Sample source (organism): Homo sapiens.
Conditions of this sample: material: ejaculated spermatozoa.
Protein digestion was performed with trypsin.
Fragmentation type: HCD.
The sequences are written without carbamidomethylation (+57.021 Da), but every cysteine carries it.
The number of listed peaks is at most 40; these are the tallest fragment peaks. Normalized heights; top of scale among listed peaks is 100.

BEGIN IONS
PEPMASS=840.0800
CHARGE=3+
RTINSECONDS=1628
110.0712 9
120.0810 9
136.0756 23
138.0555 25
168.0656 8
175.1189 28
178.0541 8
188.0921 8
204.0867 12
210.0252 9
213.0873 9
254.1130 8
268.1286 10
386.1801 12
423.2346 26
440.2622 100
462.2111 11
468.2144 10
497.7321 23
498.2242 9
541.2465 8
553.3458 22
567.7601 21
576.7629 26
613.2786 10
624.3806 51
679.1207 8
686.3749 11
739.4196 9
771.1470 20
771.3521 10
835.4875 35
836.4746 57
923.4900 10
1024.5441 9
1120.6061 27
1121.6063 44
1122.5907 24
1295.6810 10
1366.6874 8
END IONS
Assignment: ASPGHSPHYFAASSPTSPN(+0.98)ALPPAR - 90%
Mods: deamidation on N19; Elemental formula: C112H164N32O35; Theoretical neutral mass: 2517.2037 Da; Mass error: +5.7 ppm; Matched intensity: 64%; Taxon: Homo sapiens; Measured neutral mass: 2517.218 Da; Order not shown by the fragments: A1-H8, Y9-F10, P22-A24
Assigned peaks: 110.0712 -> H immonium | 120.0810 -> F immonium | 136.0756 -> Y immonium | 175.1189 -> y1 | 213.0873 -> int(PN(+0.98)) | 386.1801 -> b8(2+) | 423.2346 -> y4-17 | 440.2622 -> y4 | 541.2465 -> b10(2+) | 553.3458 -> y5 | 567.7601 -> b11-18(2+) | 576.7629 -> b11(2+) | 624.3806 -> y6 | 739.4196 -> y7 | 771.3521 -> b8 | 836.4746 -> y8 | 923.4900 -> y9 | 1024.5441 -> y10 | 1121.6063 -> y11 | 1295.6810 -> y13 | 1366.6874 -> y14